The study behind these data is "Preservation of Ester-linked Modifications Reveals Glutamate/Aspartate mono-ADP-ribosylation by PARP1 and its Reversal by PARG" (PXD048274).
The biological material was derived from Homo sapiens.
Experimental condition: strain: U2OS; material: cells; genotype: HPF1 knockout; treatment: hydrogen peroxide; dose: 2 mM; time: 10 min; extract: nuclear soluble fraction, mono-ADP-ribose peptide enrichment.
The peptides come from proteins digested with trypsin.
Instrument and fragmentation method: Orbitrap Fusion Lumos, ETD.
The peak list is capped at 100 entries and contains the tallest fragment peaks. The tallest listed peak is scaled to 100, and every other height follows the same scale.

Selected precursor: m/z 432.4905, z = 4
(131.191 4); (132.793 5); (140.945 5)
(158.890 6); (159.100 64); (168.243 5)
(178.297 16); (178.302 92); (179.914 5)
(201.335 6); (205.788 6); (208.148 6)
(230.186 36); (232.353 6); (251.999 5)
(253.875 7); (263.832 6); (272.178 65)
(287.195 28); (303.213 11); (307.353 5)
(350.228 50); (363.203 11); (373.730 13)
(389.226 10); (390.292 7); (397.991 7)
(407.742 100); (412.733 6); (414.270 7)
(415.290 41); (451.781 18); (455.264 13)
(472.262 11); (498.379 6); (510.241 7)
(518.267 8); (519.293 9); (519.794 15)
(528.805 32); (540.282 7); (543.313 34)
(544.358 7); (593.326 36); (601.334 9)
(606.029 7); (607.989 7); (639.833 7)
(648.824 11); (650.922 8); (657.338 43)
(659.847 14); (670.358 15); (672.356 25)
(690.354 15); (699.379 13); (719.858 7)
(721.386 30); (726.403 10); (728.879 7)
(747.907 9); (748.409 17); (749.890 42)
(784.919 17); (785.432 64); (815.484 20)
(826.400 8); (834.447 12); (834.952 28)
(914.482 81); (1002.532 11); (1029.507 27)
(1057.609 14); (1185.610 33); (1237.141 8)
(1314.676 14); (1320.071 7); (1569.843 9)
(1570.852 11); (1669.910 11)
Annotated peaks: z6++ at 407.74; c8+ at 914.48; z4++ at 272.18; c7+ at 785.43; z1+ at 159.10; z5++ at 350.23; c11++ at 657.34; z12++ at 749.89; z3+ at 415.29; z9++ at 593.33; c2+ at 230.19; c5+ at 543.31; c10+ at 1185.61; z8++ at 528.81; c12++ at 721.39; z2+ at 287.20; c9+ at 1029.51; c6+ at 672.36; z6+H+ at 815.48; z10+ at 1314.68; z8+H+ at 1057.61; z7++ at 472.26; y2+ at 303.21; c4+ at 414.27; z4+H+ at 544.36; z3++ at 208.15
Possible identities:
* VLSPEELEDRQKKR - very strong
Mods: none | Elemental formula: C73H127N23O25 | Theoretical neutral mass: 1725.9373 Da | Error: -2.6 ppm | Intensity explained: 61% | Bonds covered: 11 of 13 | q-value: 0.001 | From protein: Chromodomain-helicase-DNA-binding protein 1-like (CHD1L, Q86WJ1) | Species: Homo sapiens | Order not shown by the fragments: V1-L2, S3-P4